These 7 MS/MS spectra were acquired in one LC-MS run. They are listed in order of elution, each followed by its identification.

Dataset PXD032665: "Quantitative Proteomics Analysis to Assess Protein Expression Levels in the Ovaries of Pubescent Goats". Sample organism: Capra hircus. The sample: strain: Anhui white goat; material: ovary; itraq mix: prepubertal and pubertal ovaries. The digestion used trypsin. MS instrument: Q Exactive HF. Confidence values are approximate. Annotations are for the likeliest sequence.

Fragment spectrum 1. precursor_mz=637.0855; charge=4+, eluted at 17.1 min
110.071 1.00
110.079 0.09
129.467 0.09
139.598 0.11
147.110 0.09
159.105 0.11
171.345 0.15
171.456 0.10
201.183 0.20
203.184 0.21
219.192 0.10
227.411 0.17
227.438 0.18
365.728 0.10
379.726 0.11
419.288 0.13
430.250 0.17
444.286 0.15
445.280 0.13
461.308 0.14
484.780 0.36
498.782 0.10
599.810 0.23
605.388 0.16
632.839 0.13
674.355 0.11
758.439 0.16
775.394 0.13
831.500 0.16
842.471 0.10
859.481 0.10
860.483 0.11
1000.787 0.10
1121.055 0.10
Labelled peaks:
| m/z | ion |
|---|---|
| 605.388 | y3+ |
| 445.280 | y5++ |
| 674.355 | y10++ |
| 775.394 | y12++ |
| 461.308 | b1+ |
| 758.439 | b4+ |
| 379.726 | b4++ |
| 859.481 | b5+ |
| 430.250 | b5++ |
| 498.782 | b6++ |
| 599.810 | b8++ |
| 842.471 | b5-NH3+ |
| 831.500 | a5+ |
| 632.839 | parent-NH3++++ |
| 110.071 | immonium H |
Candidates, best first:
* [+304.2054]-RPAETHSDNSGAEQRPGK[+304.2054]	high, 90%
Formula: C91[13C]14H173N35[15N]2O36

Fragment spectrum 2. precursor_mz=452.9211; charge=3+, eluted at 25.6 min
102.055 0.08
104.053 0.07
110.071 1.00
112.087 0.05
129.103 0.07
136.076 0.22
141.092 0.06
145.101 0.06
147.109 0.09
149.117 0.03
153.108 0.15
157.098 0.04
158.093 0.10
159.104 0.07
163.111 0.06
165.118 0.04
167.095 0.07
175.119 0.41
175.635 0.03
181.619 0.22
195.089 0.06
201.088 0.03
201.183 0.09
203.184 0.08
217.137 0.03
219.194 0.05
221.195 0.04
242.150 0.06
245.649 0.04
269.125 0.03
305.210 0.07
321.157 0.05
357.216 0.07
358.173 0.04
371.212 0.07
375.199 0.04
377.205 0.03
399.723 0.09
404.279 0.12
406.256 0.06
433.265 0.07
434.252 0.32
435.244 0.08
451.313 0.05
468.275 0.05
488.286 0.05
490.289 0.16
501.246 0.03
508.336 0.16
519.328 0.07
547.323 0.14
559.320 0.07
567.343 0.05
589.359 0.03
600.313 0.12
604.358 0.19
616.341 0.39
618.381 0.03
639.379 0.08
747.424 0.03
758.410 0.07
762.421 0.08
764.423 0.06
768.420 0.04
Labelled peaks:
| m/z | ion |
|---|---|
| 175.119 | y1+ |
| 375.199 | y3+ |
| 488.286 | y4+ |
| 559.320 | y5+ |
| 616.341 | y6+ |
| 377.205 | y7++ |
| 434.252 | b1+ |
| 604.358 | b3+ |
| 371.212 | b4++ |
| 399.723 | b5++ |
| 435.244 | b6++ |
| 158.093 | y1-NH3+ |
| 358.173 | y3-NH3+ |
| 406.256 | a1+ |
| 195.089 | internal GH |
| 201.088 | internal AE |
| 242.150 | internal GAL |
| 102.055 | immonium E |
| 110.071 | immonium H |
| 112.087 | immonium R-NH3 |
| 305.210 | cleaved tag |
Candidates, best first:
* [+304.2054]-ELGHGALAER	very high, 99%
Formula: C51[13C]7H97N18[15N]O18

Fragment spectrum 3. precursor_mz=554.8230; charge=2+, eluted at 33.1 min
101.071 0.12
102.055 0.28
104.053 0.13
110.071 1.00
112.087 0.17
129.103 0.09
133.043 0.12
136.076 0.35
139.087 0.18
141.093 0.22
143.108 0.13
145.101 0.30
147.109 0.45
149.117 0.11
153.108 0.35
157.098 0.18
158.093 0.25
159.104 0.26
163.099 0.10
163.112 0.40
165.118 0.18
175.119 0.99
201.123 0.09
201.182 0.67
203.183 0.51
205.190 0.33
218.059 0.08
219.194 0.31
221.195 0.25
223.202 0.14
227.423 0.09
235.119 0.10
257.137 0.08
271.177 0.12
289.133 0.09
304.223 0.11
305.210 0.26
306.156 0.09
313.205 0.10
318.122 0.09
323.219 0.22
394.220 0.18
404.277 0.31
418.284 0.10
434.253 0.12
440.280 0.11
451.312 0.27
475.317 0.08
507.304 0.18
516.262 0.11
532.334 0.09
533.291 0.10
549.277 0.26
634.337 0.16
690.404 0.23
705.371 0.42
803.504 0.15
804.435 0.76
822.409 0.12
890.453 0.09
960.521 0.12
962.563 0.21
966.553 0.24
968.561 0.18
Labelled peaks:
| m/z | ion |
|---|---|
| 175.119 | y1+ |
| 306.156 | y2+ |
| 533.291 | y4+ |
| 634.337 | y5+ |
| 705.371 | y6+ |
| 404.277 | b1+ |
| 475.317 | b2+ |
| 690.404 | b4+ |
| 803.504 | b5+ |
| 158.093 | y1-NH3+ |
| 289.133 | y2-NH3+ |
| 516.262 | y4-NH3+ |
| 104.053 | immonium M |
| 112.087 | immonium R-NH3 |
| 305.210 | cleaved tag |
Candidates, best first:
* [+304.2054]-VATNIMR	very high, 99%
Formula: C40[13C]7H85N14[15N]O13S

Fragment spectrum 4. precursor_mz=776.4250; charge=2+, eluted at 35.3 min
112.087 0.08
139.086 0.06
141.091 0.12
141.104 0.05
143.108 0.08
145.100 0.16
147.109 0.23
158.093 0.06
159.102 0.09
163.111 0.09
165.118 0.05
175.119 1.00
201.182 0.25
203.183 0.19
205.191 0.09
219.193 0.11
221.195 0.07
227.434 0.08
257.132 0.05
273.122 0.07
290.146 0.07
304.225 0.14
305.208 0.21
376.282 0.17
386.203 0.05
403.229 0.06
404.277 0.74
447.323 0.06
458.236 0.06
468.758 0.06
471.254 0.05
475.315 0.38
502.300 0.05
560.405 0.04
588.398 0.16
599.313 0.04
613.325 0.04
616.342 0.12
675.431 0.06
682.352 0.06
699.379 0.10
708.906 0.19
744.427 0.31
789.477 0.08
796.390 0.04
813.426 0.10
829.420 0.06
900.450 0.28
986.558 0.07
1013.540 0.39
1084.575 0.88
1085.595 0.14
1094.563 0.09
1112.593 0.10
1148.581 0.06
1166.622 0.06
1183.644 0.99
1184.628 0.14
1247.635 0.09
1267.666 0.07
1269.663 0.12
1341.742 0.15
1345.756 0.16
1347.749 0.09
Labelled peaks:
| m/z | ion |
|---|---|
| 175.119 | y1+ |
| 290.146 | y2+ |
| 403.229 | y3+ |
| 502.300 | y4+ |
| 616.342 | y5+ |
| 1148.581 | y10+ |
| 404.277 | b1+ |
| 475.315 | b2+ |
| 588.398 | b3+ |
| 675.431 | b4+ |
| 789.477 | b5+ |
| 158.093 | y1-NH3+ |
| 273.122 | y2-NH3+ |
| 386.203 | y3-NH3+ |
| 599.313 | y5-NH3+ |
| 699.379 | y6-CH4SO+ |
| 813.426 | y7-CH4SO+ |
| 900.450 | y8-CH4SO+ |
| 1013.540 | y9-CH4SO+ |
| 1084.575 | y10-CH4SO+ |
| 986.558 | b7-CH4SO+ |
| 376.282 | a1+ |
| 447.323 | a2+ |
| 560.405 | a3+ |
| 744.427 | parent-CH4SO++ |
| 112.087 | immonium R-NH3 |
Candidates, best first:
* [+304.2054]-VALSNM[+15.9949]NVIDR	very high, 99%
Formula: C58[13C]7H114N19[15N]O21S

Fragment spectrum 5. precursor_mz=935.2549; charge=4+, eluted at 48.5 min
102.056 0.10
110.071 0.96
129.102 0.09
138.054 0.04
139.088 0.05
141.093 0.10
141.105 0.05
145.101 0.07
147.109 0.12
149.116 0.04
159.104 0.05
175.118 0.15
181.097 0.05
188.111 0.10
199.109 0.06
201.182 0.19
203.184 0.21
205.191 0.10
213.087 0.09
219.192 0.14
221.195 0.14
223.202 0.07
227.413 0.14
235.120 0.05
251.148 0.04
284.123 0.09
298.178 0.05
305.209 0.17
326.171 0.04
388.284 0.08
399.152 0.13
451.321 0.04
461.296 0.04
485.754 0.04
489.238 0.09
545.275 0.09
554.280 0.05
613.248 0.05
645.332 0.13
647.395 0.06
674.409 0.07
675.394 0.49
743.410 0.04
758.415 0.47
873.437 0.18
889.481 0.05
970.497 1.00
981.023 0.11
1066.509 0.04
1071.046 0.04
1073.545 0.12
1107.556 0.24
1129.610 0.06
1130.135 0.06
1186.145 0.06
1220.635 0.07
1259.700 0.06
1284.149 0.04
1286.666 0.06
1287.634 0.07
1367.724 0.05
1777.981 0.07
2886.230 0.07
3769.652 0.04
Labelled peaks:
| m/z | ion |
|---|---|
| 175.118 | y1+ |
| 489.238 | y5+ |
| 645.332 | y7+ |
| 758.415 | y8+ |
| 873.437 | y9+ |
| 970.497 | y10+ |
| 485.754 | y10++ |
| 1107.556 | y11+ |
| 554.280 | y11++ |
| 1220.635 | y12+ |
| 1367.724 | y13+ |
| 1777.981 | y17+ |
| 889.481 | y17++ |
| 675.394 | b3+ |
| 1073.545 | b7+ |
| 1287.634 | b9+ |
| 981.023 | b13++ |
| 1129.610 | b16++ |
| 1186.145 | b17++ |
| 1259.700 | b18++ |
| 545.275 | y11-H2O++ |
| 647.395 | a3+ |
| 181.097 | internal PT-H2O |
| 199.109 | internal PT |
| 213.087 | internal PD |
| 235.120 | internal HP |
| 251.148 | internal LH |
| 284.123 | internal PGE |
| 298.178 | internal PTV |
| 326.171 | internal PDL |
| 399.152 | internal PGED |
| 613.248 | internal PGEDVD |
| 674.409 | internal SGPK[+304.2054] |
| 102.056 | immonium E |
| 110.071 | immonium H |
Candidates, best first:
* [+42.0106]-AEK[+304.2054]PGEDVDSGPK[+304.2054]PTVLFLHPDLGVGGAER	high, 90%
Formula: C152[13C]14H265N43[15N]2O52
Protein match: Alpha-1,3/1,6-mannosyltransferase ALG2 (ALG2, A0A452ELU1)
Location: 2-31
Species: Capra hircus

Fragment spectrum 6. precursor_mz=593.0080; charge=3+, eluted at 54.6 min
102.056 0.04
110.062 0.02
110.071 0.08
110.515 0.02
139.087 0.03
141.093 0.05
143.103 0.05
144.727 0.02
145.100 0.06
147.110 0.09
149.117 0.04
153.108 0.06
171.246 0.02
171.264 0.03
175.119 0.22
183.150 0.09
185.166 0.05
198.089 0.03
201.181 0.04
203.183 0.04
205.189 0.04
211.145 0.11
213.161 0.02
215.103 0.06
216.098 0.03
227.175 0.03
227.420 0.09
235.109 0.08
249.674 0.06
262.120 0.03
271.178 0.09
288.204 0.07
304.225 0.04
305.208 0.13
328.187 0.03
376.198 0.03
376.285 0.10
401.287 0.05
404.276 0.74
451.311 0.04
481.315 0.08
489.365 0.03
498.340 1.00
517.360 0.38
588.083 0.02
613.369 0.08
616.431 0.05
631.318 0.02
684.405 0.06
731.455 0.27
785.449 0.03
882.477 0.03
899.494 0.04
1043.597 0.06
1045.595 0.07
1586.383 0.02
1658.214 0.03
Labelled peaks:
| m/z | ion |
|---|---|
| 175.119 | y1+ |
| 288.204 | y2+ |
| 401.287 | y3+ |
| 498.340 | y4+ |
| 249.674 | y4++ |
| 613.369 | y5+ |
| 684.405 | y6+ |
| 785.449 | y7+ |
| 899.494 | y8+ |
| 404.276 | b1+ |
| 517.360 | b2+ |
| 616.431 | b3+ |
| 731.455 | b4+ |
| 271.178 | y2-NH3+ |
| 481.315 | y4-NH3+ |
| 882.477 | y8-NH3+ |
| 376.285 | a1+ |
| 489.365 | a2+ |
| 183.150 | internal PL-CO |
| 185.166 | internal IV-CO |
| 198.089 | internal NT-H2O |
| 211.145 | internal PL |
| 213.161 | internal IV |
| 215.103 | internal VD |
| 216.098 | internal NT |
| 227.175 | internal LI |
| 262.120 | internal FN |
| 328.187 | internal IVD |
Candidates, best first:
* [+304.2054]-VIVDFNTADPLIR	very high, 99%
Formula: C74[13C]7H133N20[15N]O23

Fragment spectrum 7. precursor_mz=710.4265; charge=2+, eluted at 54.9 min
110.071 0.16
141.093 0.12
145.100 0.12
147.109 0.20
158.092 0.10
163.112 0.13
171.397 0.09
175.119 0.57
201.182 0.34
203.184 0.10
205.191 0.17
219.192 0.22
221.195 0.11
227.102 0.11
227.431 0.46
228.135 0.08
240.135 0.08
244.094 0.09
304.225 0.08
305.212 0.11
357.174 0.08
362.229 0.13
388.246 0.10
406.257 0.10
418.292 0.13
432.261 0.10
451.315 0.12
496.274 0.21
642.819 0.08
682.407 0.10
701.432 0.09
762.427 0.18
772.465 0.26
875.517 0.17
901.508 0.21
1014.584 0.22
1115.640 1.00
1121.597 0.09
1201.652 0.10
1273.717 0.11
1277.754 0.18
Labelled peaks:
| m/z | ion |
|---|---|
| 175.119 | y1+ |
| 432.261 | y4+ |
| 772.465 | y7+ |
| 901.508 | y8+ |
| 1014.584 | y9+ |
| 406.257 | b1+ |
| 762.427 | b4+ |
| 875.517 | b5+ |
| 158.092 | y1-NH3+ |
| 701.432 | parent-H2O++ |
| 357.174 | internal LEN |
| 305.212 | cleaved tag |
Candidates, best first:
* [+304.2054]-TLENLLASVR	very high, 99%
Formula: C55[13C]7H110N17[15N]O19
Protein match: Coiled-coil and C2 domain containing 1A (CC2D1A, A0A452F5U1)
Location: 165-174
Species: Capra hircus